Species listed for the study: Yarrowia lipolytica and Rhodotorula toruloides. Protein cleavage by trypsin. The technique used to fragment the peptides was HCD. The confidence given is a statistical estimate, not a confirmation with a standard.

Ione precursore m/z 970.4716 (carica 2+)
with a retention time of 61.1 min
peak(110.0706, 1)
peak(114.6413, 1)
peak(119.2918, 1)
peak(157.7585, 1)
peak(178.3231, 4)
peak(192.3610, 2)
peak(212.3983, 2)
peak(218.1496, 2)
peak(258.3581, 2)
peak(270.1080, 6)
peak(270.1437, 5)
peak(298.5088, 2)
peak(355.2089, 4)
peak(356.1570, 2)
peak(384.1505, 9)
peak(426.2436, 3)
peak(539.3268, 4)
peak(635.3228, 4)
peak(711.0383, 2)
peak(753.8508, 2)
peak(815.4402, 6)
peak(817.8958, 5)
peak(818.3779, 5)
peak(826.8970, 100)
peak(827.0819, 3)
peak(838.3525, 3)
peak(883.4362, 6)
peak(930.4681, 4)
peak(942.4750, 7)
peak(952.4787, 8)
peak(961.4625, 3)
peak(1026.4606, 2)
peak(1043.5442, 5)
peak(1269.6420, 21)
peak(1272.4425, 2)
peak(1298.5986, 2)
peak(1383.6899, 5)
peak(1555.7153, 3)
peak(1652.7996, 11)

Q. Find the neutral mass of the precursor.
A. Neutral mass = 2 × (m/z − 1.00728) = 1938.929 Da.

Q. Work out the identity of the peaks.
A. 218.1496 -> y2 +AK | 355.2089 -> y3 +H | 426.2436 -> y4 +A | 539.3268 -> y5 +L | 815.4402 -> y7 +FE | 930.4681 -> y8 +D | 1043.5442 -> y9 +L | 1269.6420 -> y11 +PE | 635.3228 -> y11(2+) | 1383.6899 -> y12 +N | 1555.7153 -> y14 +GD | 1652.7996 -> y15 +P | 826.8970 -> y15(2+) | 883.4362 -> y16(2+) +I | 817.8958 -> y15-H2O(2+) | 818.3779 -> y15-NH3(2+) | 270.1437 -> b3-H2O | 961.4625 -> precursor-H2O(2+) | 270.1080 -> internal PGD | 384.1505 -> internal PGDN | 110.0706 -> H immonium

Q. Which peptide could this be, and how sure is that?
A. SSIPGDNPELDFELAHAK 99%

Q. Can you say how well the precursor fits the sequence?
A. Calculated m/z: 970.4734; error: -1.9 ppm.